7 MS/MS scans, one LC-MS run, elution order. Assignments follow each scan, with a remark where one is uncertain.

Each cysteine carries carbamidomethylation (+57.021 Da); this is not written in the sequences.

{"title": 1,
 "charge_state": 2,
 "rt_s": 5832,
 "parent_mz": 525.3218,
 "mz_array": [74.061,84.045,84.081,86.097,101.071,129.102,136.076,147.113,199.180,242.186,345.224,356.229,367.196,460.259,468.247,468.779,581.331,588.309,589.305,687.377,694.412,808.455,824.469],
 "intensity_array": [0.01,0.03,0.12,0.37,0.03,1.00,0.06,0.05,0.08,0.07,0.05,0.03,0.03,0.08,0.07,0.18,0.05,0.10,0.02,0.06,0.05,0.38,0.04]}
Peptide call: LKNLLTGYK
How sure: firm
Runners-up: nothing close
Calculated mass: 1048.6281 Da
Mass error: +0.9 ppm
Taxon: Pseudomonas putida
Interpreted peaks: 74.061 is T immonium | 84.081 is K-NH3 immonium | 86.097 is L/I immonium | 129.102 is y1-H2O | 136.076 is Y immonium | 147.113 is y1 | 242.186 is b2 | 356.229 is b3 | 367.196 is y3 | 468.247 is y4 | 468.779 is y8 2+ | 581.331 is y5 | 694.412 is y6 | 808.455 is y7

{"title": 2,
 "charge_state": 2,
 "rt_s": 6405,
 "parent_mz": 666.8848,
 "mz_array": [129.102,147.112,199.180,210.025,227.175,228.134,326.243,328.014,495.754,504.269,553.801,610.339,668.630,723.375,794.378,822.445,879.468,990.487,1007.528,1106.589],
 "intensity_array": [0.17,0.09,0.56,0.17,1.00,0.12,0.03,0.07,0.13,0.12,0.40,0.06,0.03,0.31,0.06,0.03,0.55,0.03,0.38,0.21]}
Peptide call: LLVQGVGTRFDK
How sure: firm
Runners-up: nothing close
Calculated mass: 1331.7561 Da
Mass error: -0.8 ppm
Taxon: Pseudomonas putida
Interpreted peaks: 129.102 is y1-H2O | 147.112 is y1 | 199.180 is a2 | 227.175 is b2 | 228.134 is int(VQ) | 326.243 is b3 | 495.754 is y9-NH3 2+ | 504.269 is y9 2+ | 553.801 is y10 2+ | 610.339 is y11 2+ | 723.375 is y6 | 822.445 is y7 | 879.468 is y8 | 1007.528 is y9 | 1106.589 is y10

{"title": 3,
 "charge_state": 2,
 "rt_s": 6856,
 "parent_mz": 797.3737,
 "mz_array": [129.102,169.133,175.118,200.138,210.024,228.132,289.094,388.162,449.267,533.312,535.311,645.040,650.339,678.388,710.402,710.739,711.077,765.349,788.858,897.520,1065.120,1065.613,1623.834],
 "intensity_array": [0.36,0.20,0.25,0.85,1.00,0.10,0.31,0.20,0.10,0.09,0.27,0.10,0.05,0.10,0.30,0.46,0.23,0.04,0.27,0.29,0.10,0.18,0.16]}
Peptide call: CQVVNLDDDFGRR
How sure: firm
Runners-up: nothing close
Calculated mass: 1592.7365 Da
Mass error: -2.3 ppm
Taxon: Pseudomonas putida
Interpreted peaks: 175.118 is y1 | 289.094 is b2 | 388.162 is b3 | 535.311 is y4 | 650.339 is y5 | 765.349 is y6 | 788.858 is prec-NH3 2+

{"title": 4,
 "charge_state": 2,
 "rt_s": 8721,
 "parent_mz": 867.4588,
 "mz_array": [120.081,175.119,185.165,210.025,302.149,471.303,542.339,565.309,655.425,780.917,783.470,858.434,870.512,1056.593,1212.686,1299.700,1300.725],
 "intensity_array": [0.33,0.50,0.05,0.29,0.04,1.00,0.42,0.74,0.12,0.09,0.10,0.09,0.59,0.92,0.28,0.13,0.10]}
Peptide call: ATFNSGVWSQLAPAKR at M+1
How sure: good
Runners-up: nothing close
Calculated mass: 1731.9057 Da
Interpreted peaks: 120.081 is F immonium | 175.119 is y1 | 302.149 is b3-H2O | 471.303 is y4 | 542.339 is y5 | 655.425 is y6 | 780.917 is y14 2+ | 783.470 is y7 | 858.434 is prec-NH3 2+ | 870.512 is y8 | 1056.593 is y9 | 1212.686 is y11 | 1299.700 is y12

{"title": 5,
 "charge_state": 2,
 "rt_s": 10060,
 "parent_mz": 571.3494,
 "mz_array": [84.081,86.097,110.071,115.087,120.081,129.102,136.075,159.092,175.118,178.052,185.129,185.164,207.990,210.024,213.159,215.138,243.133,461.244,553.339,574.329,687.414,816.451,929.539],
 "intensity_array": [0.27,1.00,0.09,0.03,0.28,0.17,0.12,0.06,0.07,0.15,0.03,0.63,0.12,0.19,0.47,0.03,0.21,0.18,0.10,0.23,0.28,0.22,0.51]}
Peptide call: VILEILTQGR
How sure: firm
Runners-up: nothing close
Calculated mass: 1140.6867 Da
Mass error: -2.1 ppm
Taxon: Pseudomonas putida
Interpreted peaks: 86.097 is L/I immonium | 175.118 is y1 | 185.164 is a2 | 213.159 is b2 | 215.138 is int(LT) | 243.133 is int(LE) | 461.244 is y4 | 574.329 is y5 | 687.414 is y6 | 816.451 is y7 | 929.539 is y8

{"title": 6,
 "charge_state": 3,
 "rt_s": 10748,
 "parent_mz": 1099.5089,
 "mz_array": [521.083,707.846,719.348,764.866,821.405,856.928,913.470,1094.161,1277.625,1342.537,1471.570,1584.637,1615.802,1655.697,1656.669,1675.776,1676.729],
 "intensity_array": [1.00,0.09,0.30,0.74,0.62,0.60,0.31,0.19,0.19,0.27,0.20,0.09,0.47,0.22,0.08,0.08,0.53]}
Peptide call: RQMTTIFGDNIHNIAIEGNFDDCQEMVK
How sure: tentative
Runners-up: RQMTTLFGDNIHNIAIEGNFDDCQEMVK, tentative
I/L variants: identical fragment masses.
Interpreted peaks for the first candidate: 707.846 is b12 2+ | 764.866 is b13 2+ | 821.405 is b14 2+ | 856.928 is b15 2+ | 913.470 is b16 2+ | 1277.625 is b11 | 1342.537 is y11 | 1471.570 is y12 | 1655.697 is y14

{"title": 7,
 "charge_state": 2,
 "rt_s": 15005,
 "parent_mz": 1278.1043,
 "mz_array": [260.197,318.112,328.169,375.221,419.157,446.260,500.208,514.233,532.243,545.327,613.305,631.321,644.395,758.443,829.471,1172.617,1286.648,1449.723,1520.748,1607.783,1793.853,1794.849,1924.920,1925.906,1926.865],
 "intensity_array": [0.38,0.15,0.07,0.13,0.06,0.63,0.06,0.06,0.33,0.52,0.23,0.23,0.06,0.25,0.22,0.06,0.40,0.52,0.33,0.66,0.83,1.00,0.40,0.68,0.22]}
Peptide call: LTMADVMGESAYNDDLANVVADLK
How sure: firm
Runners-up: nothing close
Calculated mass: 2554.1931 Da
Mass error: +0.4 ppm
Taxon: Pseudomonas putida
Interpreted peaks: 260.197 is y2 | 318.112 is int(MAD) | 328.169 is b3-H2O | 375.221 is y3 | 419.157 is int(TMAD) | 446.260 is y4 | 514.233 is b5-H2O | 532.243 is b5 | 545.327 is y5 | 613.305 is b6-H2O | 631.321 is b6 | 644.395 is y6 | 758.443 is y7 | 829.471 is y8 | 1172.617 is y11 | 1286.648 is y12 | 1449.723 is y13 | 1520.748 is y14 | 1607.783 is y15 | 1793.853 is y17 | 1794.849 is y17 isotope | 1924.920 is y18

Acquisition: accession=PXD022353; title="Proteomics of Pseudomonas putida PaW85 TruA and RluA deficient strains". The sample originates from Pseudomonas putida KT2440. Sample conditions: strain: PaW85 (KT2440 isogenic); material: whole cells; genotype: rluA deletion; medium: M9 glucose + casamino acids; time: mid-log phase. Proteins were cut into peptides with trypsin. Run on LTQ Orbitrap XL.